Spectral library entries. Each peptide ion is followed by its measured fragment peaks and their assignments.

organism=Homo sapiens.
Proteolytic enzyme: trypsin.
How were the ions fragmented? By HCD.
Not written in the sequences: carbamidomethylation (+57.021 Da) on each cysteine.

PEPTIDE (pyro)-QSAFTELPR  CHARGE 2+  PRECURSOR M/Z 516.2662
120.0820 | 100.0 (imm(F)); 129.1035 | 7.3; 130.0875 | 2.8; 136.0770 | 14.8; 147.1142 | 6.1;
169.1350 | 8.4; 173.1302 | 2.8; 175.1205 | 14.2 (y1); 176.1087 | 2.0; 183.1508 | 3.7 (int(LP-CO));
191.1196 | 6.0; 201.1252 | 6.6; 211.1463 | 3.7 (int(LP)); 213.0890 | 3.0 (int(TE-H2O)); 217.1387 | 6.4;
221.1303 | 4.4 (int(FT-CO)); 223.1104 | 2.0; 224.1044 | 5.0; 229.1203 | 2.3; 231.0988 | 3.7 (int(TE));
231.1189 | 5.4; 240.1367 | 2.1; 249.1256 | 7.6 (int(FT)); 252.0997 | 2.6 (b3-H2O); 255.1471 | 13.9 (y2-NH3);
260.1992 | 2.7; 262.1533 | 8.5; 270.1109 | 2.9 (b3); 272.1740 | 46.1 (y2); 279.0993 | 2.4;
302.1520 | 4.1; 357.2527 | 26.0; 360.1607 | 7.4; 372.7092 | 11.3 (y6-H2O++); 385.2591 | 43.9 (y3);
389.1848 | 10.6 (a4); 408.2284 | 6.5 (y7-H2O++); 417.1796 | 6.3 (b4); 448.2194 | 3.1; 456.3207 | 4.2;
472.2245 | 2.8; 483.2232 | 3.2; 496.2933 | 5.3 (y4-H2O); 500.2186 | 17.4 (b5-H2O); 507.2625 | 5.1 (p-H2O++);
514.3032 | 51.9 (y4); 518.2295 | 9.5 (b5); 561.3039 | 5.6; 569.4071 | 2.8; 571.3241 | 4.3;
596.3052 | 2.1; 597.3445 | 4.5 (y5-H2O); 601.2656 | 2.6; 615.3514 | 97.3 (y5); 625.3360 | 7.0;
629.2610 | 6.7 (b6-H2O); 674.3900 | 4.4; 684.4379 | 5.9; 685.4608 | 2.3; 744.4120 | 6.4 (y6-H2O);
762.4207 | 11.9 (y6); 789.4165 | 15.4; 847.4986 | 3.4; 920.4565 | 3.3
Est. probability: 99%

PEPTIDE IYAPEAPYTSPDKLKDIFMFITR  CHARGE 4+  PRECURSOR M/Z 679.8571
101.0715 | 4.0; 102.0556 | 5.7 (imm(E)); 112.0761 | 4.2; 120.0813 | 30.0 (imm(F)); 129.1026 | 27.6;
136.0760 | 100.0 (imm(Y)); 141.1024 | 17.5 (int(AP-CO)); 147.1131 | 4.9; 157.1335 | 4.5; 169.0975 | 20.6 (int(AP));
173.1288 | 9.1; 175.1197 | 18.3 (y1); 183.1494 | 4.0; 199.1081 | 29.5 (int(PE-CO)); 199.1809 | 4.7;
201.0874 | 8.1 (int(EA)); 201.1238 | 9.4; 207.1135 | 7.9; 213.0872 | 4.2 (int(PD)); 227.1029 | 58.7 (int(PE));
233.1290 | 17.9 (int(PY-CO)); 233.1646 | 3.8; 244.1298 | 4.8 (int(DK)); 249.1600 | 85.9 (a2); 261.1233 | 11.4 (int(PY));
276.1675 | 5.8 (y2); 277.1548 | 50.0 (b2); 280.1296 | 7.6 (int(APE-H2O)); 288.2034 | 4.9; 298.1400 | 55.0 (int(APE));
316.1511 | 3.9; 341.1823 | 13.9 (int(PDK)); 344.1611 | 7.4 (int(PYT-H2O)); 348.1916 | 7.5 (b3); 350.2308 | 20.2;
352.2462 | 18.8; 362.1706 | 6.2 (int(PYT)); 369.1774 | 7.2 (int(APEA)); 389.2518 | 6.4 (y3); 431.1899 | 4.5;
454.2659 | 5.2 (int(PDKL)); 536.3204 | 16.5 (y4); 559.3265 | 4.9; 667.3594 | 18.3 (y5); 674.3451 | 5.1;
706.4115 | 4.9 (y11++); 706.9099 | 5.6 (y11++ iso1); 803.4034 | 5.8; 812.4502 | 14.9 (y13++); 814.4299 | 20.0 (y6);
855.9680 | 9.0 (y14++); 875.4710 | 3.9; 906.4910 | 11.0 (y15++); 927.5125 | 18.3 (y7); 950.4613 | 4.5;
988.0226 | 9.3 (y16++); 1028.0427 | 5.6 (y17-NH3++); 1036.5520 | 36.6 (y17++); 1042.5403 | 25.4 (y8); 1072.0680 | 9.9 (y18++);
1136.5878 | 3.8 (y19++); 1170.6373 | 16.1 (y9); 1283.7257 | 8.2 (y10); 1623.8911 | 8.1 (y13)
Est. probability: 99%

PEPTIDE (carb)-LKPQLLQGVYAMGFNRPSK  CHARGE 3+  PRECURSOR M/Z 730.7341
101.0715 | 7.8 (imm(Q)); 102.0553 | 4.4; 104.0533 | 4.8 (imm(M)); 110.0717 | 4.8; 115.0869 | 2.9;
120.0811 | 27.3 (imm(F)); 129.1025 | 100.0 (a1); 136.0758 | 23.0 (imm(Y)); 137.1165 | 2.9; 147.1129 | 4.0 (y1);
157.0975 | 10.0 (b1); 185.1278 | 2.9; 185.1650 | 3.6; 187.1440 | 7.5; 197.1286 | 3.2;
199.1807 | 11.3 (int(LL-CO)); 200.1395 | 4.3; 215.1391 | 7.4; 216.0981 | 3.5; 226.1188 | 6.5 (int(PQ));
227.1756 | 4.6 (int(LL)); 228.1343 | 4.5; 233.1648 | 3.4; 242.1864 | 18.0; 268.1655 | 7.2 (b2-NH3);
285.1926 | 3.3 (b2); 339.2026 | 5.7 (int(PQL)); 358.1737 | 2.9; 397.2551 | 4.2; 449.7885 | 9.0;
450.2885 | 72.0; 451.1941 | 3.1; 461.2812 | 5.1 (b8++); 468.7408 | 3.6 (y8++); 496.3250 | 2.8;
580.3463 | 3.1 (int(PQLLQ)); 585.7904 | 5.8 (y10++); 595.3930 | 3.2; 599.8463 | 6.0; 601.8268 | 9.3;
620.8868 | 4.0; 636.0053 | 13.5 (y17+++); 678.7039 | 6.5 (y18+++); 716.4000 | 9.0; 748.4156 | 4.1 (y6);
784.4073 | 4.0 (y14++); 805.4326 | 16.5 (y7); 806.9264 | 4.4; 812.4411 | 4.8; 864.5286 | 4.1 (b7);
871.5379 | 3.3; 921.5518 | 3.4 (b8); 927.4652 | 4.8; 936.4739 | 11.4 (y8); 953.5048 | 51.6 (y17++);
972.5461 | 3.4; 1007.5107 | 9.3 (y9); 1020.6185 | 3.6 (b9); 1155.5444 | 2.9; 1170.5728 | 9.1 (y10);
1198.6844 | 5.7; 1218.1582 | 4.8; 1289.7092 | 18.6; 1326.6576 | 3.6 (y12)
Est. probability: 99%